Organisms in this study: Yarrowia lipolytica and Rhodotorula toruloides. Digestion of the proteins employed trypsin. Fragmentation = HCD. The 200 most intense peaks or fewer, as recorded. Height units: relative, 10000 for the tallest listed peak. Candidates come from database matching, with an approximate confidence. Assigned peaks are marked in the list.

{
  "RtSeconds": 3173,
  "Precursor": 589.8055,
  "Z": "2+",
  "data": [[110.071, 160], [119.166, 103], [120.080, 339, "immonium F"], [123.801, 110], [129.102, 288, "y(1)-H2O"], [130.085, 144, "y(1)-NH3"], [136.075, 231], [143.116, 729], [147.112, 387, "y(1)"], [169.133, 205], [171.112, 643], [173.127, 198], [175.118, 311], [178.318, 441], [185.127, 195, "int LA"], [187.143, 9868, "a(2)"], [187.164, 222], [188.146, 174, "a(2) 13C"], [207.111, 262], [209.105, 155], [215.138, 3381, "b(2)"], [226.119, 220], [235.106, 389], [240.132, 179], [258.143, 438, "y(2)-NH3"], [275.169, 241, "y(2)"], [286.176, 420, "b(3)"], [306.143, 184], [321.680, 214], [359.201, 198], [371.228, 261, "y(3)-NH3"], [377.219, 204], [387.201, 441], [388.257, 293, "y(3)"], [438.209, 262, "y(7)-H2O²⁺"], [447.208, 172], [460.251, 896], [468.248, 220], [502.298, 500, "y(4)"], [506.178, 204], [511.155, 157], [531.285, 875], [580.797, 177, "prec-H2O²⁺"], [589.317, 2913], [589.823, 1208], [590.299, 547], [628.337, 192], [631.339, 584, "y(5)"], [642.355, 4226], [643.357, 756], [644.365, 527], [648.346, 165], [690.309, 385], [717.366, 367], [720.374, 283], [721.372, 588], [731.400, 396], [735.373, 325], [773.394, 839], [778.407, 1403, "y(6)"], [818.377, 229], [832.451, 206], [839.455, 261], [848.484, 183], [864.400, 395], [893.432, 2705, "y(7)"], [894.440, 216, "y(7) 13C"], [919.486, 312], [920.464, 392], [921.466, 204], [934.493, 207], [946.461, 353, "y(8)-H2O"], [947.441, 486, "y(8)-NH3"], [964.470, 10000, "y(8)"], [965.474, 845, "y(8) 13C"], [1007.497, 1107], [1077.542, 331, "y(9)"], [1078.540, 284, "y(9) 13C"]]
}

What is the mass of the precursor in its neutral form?
1177.596 Da, i.e. (m/z − 1.00728) × 2.

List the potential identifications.
  TLADFENLQK [0.99]